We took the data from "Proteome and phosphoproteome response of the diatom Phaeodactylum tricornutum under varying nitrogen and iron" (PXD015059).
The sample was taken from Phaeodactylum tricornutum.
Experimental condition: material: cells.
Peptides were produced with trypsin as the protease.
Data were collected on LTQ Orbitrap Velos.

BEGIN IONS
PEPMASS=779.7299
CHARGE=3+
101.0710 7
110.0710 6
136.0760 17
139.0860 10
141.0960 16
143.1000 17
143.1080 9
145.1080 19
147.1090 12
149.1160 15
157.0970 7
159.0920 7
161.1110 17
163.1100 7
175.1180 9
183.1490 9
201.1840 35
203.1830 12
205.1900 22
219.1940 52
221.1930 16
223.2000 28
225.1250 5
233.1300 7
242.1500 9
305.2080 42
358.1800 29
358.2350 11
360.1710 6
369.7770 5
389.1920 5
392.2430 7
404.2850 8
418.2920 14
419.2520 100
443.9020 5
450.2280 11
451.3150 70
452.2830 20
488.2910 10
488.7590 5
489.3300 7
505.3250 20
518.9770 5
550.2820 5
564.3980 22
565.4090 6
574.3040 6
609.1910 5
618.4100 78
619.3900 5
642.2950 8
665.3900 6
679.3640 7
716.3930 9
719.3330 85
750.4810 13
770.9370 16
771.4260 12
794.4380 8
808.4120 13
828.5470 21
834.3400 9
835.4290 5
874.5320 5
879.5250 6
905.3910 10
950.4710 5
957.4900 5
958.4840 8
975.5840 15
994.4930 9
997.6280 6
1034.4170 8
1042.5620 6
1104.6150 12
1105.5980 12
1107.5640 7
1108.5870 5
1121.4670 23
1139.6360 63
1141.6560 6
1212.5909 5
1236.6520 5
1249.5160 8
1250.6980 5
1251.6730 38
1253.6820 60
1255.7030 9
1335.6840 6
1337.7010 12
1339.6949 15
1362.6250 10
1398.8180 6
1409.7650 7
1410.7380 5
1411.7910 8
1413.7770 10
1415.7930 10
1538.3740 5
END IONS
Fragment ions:
* 175.12 = y1 +R
* 450.23 = y4 +SST
* 719.33 = y7 +PGD
* 360.17 = y7++
* 905.39 = y9 +AD
* 1121.47 = y11 +SE
* 1249.52 = y12 +Q
* 392.24 = b1 +(+304.21)-S
* 505.33 = b2 +I
* 618.41 = b3 +I
* 828.55 = b5 +PI
* 975.58 = b6 +M(+15.99)
* 358.18 = int PIM(+15.99)
* 101.07 = imm Q
Hits: {"(+304.21)-SIIPIM(+15.99)LQSEADPGDSSTR": 0.99}
Elemental formula: C91[13C]7H165N26[15N]O36S | Calculated mass: 2336.1836 Da | Precursor error: -6.7 ppm | Explained intensity: 22% | Protein match: Pyruvate kinase (PTTT1_LOCUS19982, A0A8J9TBN6) | Residues: 484-502 | Taxon: Phaeodactylum tricornutum | Neutral mass: 2336.168 Da